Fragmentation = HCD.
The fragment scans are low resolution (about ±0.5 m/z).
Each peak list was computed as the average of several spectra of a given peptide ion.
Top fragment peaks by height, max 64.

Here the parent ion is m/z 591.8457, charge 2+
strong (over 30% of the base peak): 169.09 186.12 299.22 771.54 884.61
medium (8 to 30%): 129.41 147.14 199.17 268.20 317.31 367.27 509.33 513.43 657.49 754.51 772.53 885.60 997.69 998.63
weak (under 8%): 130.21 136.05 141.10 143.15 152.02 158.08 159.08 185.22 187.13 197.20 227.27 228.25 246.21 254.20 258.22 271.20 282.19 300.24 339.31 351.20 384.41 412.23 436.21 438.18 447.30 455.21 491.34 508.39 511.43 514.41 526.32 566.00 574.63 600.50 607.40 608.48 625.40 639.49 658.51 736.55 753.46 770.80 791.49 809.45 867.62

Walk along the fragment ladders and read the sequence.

Precursor m/z 591.8457, charge 2+, neutral mass 1181.677 Da.

y-ion ladder, read starting at the C-terminus, from H2O plus a proton (19.018):
y1 147.14: +128.12 = K/Q
y2 246.21: +99.07 = V
y3 317.31: +71.10 = A
y5 513.43: +196.12 = a gap (could be P + V, in either order)
y6 600.50: +87.07 = S
y7 657.49: +56.99 = G
y8 771.54: +114.05 = N
y9 884.61: +113.07 = L/I
y10 997.69: +113.08 = L/I
Step from the final y ion to the whole peptide (MH+): 184.99 = a gap (could be A + N, or G + K/Q, in either order)

From the N-terminus, the b series, with one proton (1.007) as its origin:
b2 186.12: +185.11 = a gap (could be A + N, or G + K/Q, in either order)
b3 299.22: +113.10 = L/I
b5 526.32: +227.10 = a gap (could be A + R, or K/Q + V, or L/I + N, in either order)

Putting the steps together: {185.11}LLNGS{196.12}AV(K/Q). This is not a full sequence. I and L are not distinguished.

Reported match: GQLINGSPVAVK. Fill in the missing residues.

GQ accounts for the 185.11 gap (calc. 185.080).
PV accounts for the 196.12 gap (calc. 196.121).
Whole peptide: calculated 1181.677 Da, measured 1181.677.

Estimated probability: 0.99
Fragment assignments:
* 186.12 = b2
* 771.54 = y8
* 299.22 = b3
* 884.61 = y9
* 169.09 = b2-NH3
* 513.43 = y5
* 657.49 = y7
* 997.69 = y10
* 772.53 = y8 isotope
* 885.60 = y9 isotope
* 147.14 = y1
* 317.31 = y3
* 998.63 = y10 isotope
* 754.51 = y8-NH3
* 509.33 = b5-NH3
* 600.50 = y6
* 658.51 = y7 isotope
* 514.41 = y5 isotope
* 526.32 = b5
* 246.21 = y2
* 867.62 = y9-NH3
* 384.41 = a4
* 282.19 = b3-NH3
* 753.46 = y8-H2O
* 508.39 = b5-H2O
* 639.49 = y7-H2O
* 158.08 = a2
* 271.20 = a3